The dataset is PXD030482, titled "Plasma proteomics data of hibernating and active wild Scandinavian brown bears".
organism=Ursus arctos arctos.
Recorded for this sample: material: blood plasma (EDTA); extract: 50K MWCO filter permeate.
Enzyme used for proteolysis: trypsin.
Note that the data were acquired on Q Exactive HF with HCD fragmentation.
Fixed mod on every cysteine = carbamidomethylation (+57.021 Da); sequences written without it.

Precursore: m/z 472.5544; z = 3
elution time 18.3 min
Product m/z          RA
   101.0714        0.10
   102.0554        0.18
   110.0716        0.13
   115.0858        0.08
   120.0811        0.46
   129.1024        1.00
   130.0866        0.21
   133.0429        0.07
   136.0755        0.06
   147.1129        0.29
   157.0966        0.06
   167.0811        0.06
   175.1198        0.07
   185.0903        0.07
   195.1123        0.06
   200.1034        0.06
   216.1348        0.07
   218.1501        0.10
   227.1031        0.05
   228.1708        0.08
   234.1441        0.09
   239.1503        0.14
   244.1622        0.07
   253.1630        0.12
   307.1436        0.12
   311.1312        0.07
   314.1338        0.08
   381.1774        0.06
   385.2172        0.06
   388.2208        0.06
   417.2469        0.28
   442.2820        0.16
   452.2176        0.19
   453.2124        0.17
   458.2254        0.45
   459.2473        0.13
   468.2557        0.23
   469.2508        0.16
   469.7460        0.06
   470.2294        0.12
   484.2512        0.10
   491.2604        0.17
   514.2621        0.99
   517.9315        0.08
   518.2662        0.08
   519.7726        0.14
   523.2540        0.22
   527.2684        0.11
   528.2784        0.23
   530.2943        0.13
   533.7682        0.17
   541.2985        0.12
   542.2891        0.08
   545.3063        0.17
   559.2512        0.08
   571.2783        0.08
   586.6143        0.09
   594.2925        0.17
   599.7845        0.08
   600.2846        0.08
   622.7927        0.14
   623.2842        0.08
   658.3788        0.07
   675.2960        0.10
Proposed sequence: SKNSEEFAAAM[Oxidation]SK 99%
Monoisotopic mass: 1414.6398 Da; Precursor mass error: +1.1 ppm; Matched intensity: 33%; Cleavages seen: 8 of 12; Precursor neutral mass: 1414.641 Da; Order not shown by the fragments: S1-K2, N3-E6
Ions assigned: 102.0554 = imm E, 120.0811 = imm F, 129.1024 = y1-H2O, 130.0866 = y1-NH3, 147.1129 = y1, 200.1034 = b4-H2O^2, 216.1348 = b2, 234.1441 = y2, 381.1774 = y3, 388.2208 = y4-CH4SO, 452.2176 = y4, 523.2540 = y5, 530.2943 = y6-CH4SO, 594.2925 = y6, 675.2960 = b6